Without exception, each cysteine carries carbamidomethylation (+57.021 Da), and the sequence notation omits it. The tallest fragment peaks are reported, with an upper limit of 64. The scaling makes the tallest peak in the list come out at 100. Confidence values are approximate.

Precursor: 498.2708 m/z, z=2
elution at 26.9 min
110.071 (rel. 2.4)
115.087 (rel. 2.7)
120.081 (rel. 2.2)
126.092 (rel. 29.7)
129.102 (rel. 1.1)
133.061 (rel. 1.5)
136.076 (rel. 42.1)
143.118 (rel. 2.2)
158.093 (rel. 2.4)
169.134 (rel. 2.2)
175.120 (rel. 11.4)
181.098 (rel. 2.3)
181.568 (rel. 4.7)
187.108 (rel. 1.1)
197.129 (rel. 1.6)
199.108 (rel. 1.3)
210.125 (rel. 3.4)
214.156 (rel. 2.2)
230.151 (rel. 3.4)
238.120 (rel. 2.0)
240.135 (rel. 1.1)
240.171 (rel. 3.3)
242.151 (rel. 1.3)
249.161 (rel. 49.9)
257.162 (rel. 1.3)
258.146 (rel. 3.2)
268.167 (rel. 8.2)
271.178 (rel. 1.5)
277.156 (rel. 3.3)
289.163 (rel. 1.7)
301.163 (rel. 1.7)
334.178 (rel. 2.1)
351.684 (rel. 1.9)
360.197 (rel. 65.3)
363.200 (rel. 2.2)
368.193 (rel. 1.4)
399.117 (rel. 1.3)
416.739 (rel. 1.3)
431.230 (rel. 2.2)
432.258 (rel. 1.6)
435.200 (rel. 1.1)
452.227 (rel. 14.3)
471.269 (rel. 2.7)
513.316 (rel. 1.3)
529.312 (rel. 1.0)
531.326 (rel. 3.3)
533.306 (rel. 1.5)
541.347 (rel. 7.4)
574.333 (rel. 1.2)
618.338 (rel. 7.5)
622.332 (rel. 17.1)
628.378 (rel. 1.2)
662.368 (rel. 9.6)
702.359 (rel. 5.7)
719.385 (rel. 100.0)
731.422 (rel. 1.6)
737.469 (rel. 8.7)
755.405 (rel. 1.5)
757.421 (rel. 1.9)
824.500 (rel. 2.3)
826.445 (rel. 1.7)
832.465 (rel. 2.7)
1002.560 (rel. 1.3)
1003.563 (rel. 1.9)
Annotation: 175.120 is y1; 432.258 is y3; 531.326 is y4; 662.368 is y5; 416.739 is y6++; 334.178 is b2; 158.093 is y1-NH3; 513.316 is y4-H2O; 257.162 is y4-H2O++; 126.092 is imm(K(ac)-NH3); 136.076 is imm(Y); 143.118 is imm(K(ac))
Candidates, best first: {"YK[+42.0106]MVSK[+42.0106]R": "70%"}
Precursor neutral mass: 994.527 Da

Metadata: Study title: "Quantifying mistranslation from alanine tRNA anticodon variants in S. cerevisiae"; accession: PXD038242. The sample material stems from Saccharomyces cerevisiae. Conditions of this sample: material: cells; medium: medium lacking leucine and uracil. The protease used was trypsin. MS/MS on Orbitrap Eclipse, fragmentation by HCD.